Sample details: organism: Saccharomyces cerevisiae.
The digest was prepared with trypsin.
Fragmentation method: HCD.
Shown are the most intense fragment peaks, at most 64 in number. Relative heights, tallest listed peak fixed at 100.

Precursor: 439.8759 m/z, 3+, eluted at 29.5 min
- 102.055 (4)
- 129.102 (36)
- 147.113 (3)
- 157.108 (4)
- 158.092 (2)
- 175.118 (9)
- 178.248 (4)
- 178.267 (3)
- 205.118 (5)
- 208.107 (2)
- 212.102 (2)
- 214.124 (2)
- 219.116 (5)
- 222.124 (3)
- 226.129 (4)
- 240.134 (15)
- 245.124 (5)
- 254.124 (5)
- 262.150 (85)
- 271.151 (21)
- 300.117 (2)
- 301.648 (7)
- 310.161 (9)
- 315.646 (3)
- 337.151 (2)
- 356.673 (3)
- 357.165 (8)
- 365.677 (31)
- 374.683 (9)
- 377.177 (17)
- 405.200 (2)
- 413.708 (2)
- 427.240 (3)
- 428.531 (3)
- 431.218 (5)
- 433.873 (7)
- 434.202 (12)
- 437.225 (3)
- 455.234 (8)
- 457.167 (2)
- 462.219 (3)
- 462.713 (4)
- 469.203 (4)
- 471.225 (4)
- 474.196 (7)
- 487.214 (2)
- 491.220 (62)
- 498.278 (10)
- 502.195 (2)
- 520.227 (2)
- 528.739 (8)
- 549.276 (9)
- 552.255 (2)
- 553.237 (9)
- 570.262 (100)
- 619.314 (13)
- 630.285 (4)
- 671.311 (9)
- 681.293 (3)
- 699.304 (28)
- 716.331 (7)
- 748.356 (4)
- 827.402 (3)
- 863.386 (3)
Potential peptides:
1. RNPSDEKNDSR 0.99
Modified residues: none; Elemental formula: C50H84N20O22; Calculated monoisotopic mass: 1316.6069 Da; Precursor error: -0.8 ppm; Cleavages seen: 8 of 10; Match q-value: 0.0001; Precursor neutral mass: 1316.606 Da
Assignments:
imm. E 102.055
y1-H2O 157.108
y1-NH3 158.092
y1 175.118
internal-NP 212.102
b4-H2O(2+) 219.116
y2-NH3 245.124
b2-NH3 254.124
y2 262.150
b2 271.151
internal-PSD 300.117
y5-NH3(2+) 301.648
y5(2+) 310.161
y6-H2O(2+) 365.677
y6(2+) 374.683
y3 377.177
b7-H2O(2+) 405.200
a4 427.240
precursor-H2O(3+) 433.873
precursor-NH3(3+) 434.202
b4-H2O 437.225
b4 455.234
b8-H2O(2+) 462.219
b8-NH3(2+) 462.713
b8(2+) 471.225
y4-NH3 474.196
internal-DEKN 487.214
y4 491.220
b9-NH3(2+) 520.227
b9(2+) 528.739
b5-H2O 552.255
b5-NH3 553.237
b5 570.262
y5 619.314
a6 671.311
b6-H2O 681.293
b6 699.304
y6 748.356
b7 827.402
y7 863.386